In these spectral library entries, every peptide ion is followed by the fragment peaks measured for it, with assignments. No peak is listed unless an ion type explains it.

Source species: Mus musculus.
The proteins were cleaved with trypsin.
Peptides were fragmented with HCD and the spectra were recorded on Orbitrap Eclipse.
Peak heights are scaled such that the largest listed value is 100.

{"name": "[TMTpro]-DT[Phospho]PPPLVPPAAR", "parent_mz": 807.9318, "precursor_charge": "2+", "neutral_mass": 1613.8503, "moz": [175.119, 266.149, 305.214, 337.186, 405.249, 407.265, 414.246, 420.241, 494.272, 503.278, 504.318, 511.298, 600.330, 601.255, 610.366, 758.943, 820.503, 907.518, 917.556, 997.582, 1006.589, 1014.609, 1097.645, 1104.565], "RelativeIntensity": [6, 2, 9, 2, 2, 2, 2, 12, 8, 55, 6, 21, 3, 3, 3, 29, 3, 2, 10, 4, 3, 100, 10, 2], "label": ["y1", "int(PPA)", "cleaved tag", "int(PPAA)", "int(PPPL)", "int(PPLV)", "y4", "b1", "y5-NH3", "b2-H3PO4", "int(PPPLV)", "y5", "b3-H3PO4", "b2", "y6", "prec-H3PO4++", "y8", "b6-H3PO4", "y9", "y10-NH3", "b7-H3PO4", "y10", "y11-H3PO4", "b7"]}
Posterior probability: 0.99

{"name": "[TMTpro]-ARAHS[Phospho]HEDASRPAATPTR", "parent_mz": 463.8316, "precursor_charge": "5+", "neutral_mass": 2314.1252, "moz": [110.071, 112.087, 158.092, 175.119, 266.680, 305.214, 356.193, 370.728, 373.219, 405.238, 444.237, 444.437, 444.638, 473.768, 478.767, 514.285, 545.305, 567.275, 571.799, 627.315, 636.320, 713.393], "RelativeIntensity": [71, 16, 13, 100, 18, 30, 15, 30, 71, 29, 37, 39, 14, 40, 21, 74, 15, 30, 85, 21, 67, 57], "label": ["imm(H)", "imm(R-NH3)", "y1-NH3", "y1", "b2++", "cleaved tag", "y3-NH3", "b4++", "y3", "b5-H3PO4++", "prec-H3PO4^5", "prec-H3PO4^5 isotope", "prec-H3PO4^5 2nd isotope", "b6-H3PO4++", "y9++", "y10++", "y5", "b12+++", "y11++", "y12-H2O++", "y12++", "y7"]}
Posterior probability: 0.99

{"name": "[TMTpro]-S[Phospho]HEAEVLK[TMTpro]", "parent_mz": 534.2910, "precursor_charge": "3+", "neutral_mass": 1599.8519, "moz": [110.071, 173.092, 201.087, 256.151, 300.155, 305.139, 305.214, 320.672, 356.191, 369.661, 405.179, 420.712, 451.319, 469.700, 470.246, 511.294, 564.403, 640.336, 663.471, 711.374, 774.502, 792.514, 840.415, 863.550], "RelativeIntensity": [10, 4, 7, 57, 3, 12, 21, 100, 74, 13, 12, 65, 90, 16, 8, 47, 82, 11, 23, 5, 4, 11, 9, 9], "label": ["imm(H)", "int(EA-CO)", "int(EA)", "b2-H3PO4++", "int(AEV)", "b2++", "cleaved tag", "b3-H3PO4++", "b4-H3PO4++", "b3++", "b4++", "b5-H3PO4++", "y1", "b5++", "b6-H3PO4++", "b2-H3PO4", "y2", "b3-H3PO4", "y3", "b4-H3PO4", "y4-H2O", "y4", "b5-H3PO4", "y5"]}
Posterior probability: 0.99